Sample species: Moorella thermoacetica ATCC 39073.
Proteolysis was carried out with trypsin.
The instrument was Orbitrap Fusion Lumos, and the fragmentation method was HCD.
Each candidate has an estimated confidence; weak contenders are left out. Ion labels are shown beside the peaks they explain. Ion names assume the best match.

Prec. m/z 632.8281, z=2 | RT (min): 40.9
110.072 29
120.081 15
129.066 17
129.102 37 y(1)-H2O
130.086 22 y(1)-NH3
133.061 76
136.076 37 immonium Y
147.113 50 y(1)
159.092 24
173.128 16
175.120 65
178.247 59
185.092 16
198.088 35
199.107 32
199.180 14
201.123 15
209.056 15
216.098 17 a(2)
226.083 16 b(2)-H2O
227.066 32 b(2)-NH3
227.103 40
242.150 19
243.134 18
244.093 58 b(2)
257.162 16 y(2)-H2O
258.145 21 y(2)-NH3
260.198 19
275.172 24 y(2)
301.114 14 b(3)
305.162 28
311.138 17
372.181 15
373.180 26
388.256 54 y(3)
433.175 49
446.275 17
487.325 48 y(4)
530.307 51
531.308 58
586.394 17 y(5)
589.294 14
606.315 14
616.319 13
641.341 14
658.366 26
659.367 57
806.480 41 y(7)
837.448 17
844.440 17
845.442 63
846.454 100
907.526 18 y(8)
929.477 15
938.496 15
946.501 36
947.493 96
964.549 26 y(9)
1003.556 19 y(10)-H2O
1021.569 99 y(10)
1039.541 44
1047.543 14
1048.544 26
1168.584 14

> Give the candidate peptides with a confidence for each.
DQGGTGYVVLQK [0.99]

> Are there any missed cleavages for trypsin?
Count: 0.